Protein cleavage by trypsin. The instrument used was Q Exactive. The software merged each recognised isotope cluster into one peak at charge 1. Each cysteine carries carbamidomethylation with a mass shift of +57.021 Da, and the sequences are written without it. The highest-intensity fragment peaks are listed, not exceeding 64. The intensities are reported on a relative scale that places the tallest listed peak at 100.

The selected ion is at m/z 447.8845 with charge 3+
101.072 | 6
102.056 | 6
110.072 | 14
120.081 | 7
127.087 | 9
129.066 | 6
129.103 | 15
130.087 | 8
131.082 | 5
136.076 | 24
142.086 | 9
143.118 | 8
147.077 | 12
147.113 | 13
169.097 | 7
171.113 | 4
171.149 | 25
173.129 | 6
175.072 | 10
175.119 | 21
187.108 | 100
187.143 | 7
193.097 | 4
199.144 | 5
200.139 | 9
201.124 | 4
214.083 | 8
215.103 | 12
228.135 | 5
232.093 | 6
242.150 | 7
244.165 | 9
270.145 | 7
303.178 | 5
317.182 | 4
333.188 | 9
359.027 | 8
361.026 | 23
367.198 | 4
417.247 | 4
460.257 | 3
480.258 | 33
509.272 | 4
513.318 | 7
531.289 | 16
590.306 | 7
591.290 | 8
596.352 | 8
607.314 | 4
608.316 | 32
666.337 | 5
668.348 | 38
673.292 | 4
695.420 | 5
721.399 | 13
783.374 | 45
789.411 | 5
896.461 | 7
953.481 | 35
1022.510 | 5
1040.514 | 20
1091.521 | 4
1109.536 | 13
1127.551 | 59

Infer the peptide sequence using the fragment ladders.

The precursor at m/z 447.8845 with charge 3+ has a neutral mass of 1340.632 Da.

y ladder, read from the C-terminal end, beginning with water plus a proton (19.018):
y1 175.119: +156.101 = R
y3 417.247: +242.128 = a gap, perhaps E + L/I, or K + N
y4 531.289: +114.042 = N
y5 668.348: +137.059 = H
y6 783.374: +115.026 = D
y7 896.461: +113.087 = L/I
y8 953.481: +57.020 = G
y9 1040.514: +87.033 = S
y10 1127.551: +87.037 = S
From the last y ion to the whole peptide (MH+): 214.09 = a gap, perhaps D + V

So far the sequence reads <214.09>SSGLDHN<242.128>R, with masses in place of the unread parts. Read L as L or I.

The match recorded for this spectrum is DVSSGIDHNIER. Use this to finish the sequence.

214.09 Da is DV, whose residues add up to 214.095.
242.128 Da is IE, whose residues add up to 242.127.
Total: 1340.632 Da calculated, 1340.632 Da from the precursor.

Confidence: 99%
Interpreted peaks: 102.06 is E immonium, 110.07 is H immonium, 143.12 is internal-GI-28, 147.08 is internal-SS-28, 171.11 is internal-GI, 175.07 is internal-SS, 175.12 is y1, 187.11 is a2, 200.14 is internal-NI-28, 214.08 is internal-SSG-18, 215.10 is b2, 228.14 is internal-NI, 232.09 is internal-SSG, 417.25 is y3, 531.29 is y4, 668.35 is y5, 783.37 is y6, 896.46 is y7, 953.48 is y8, 1022.51 is y9-18, 1040.51 is y9, 1109.54 is y10-18, 1127.55 is y10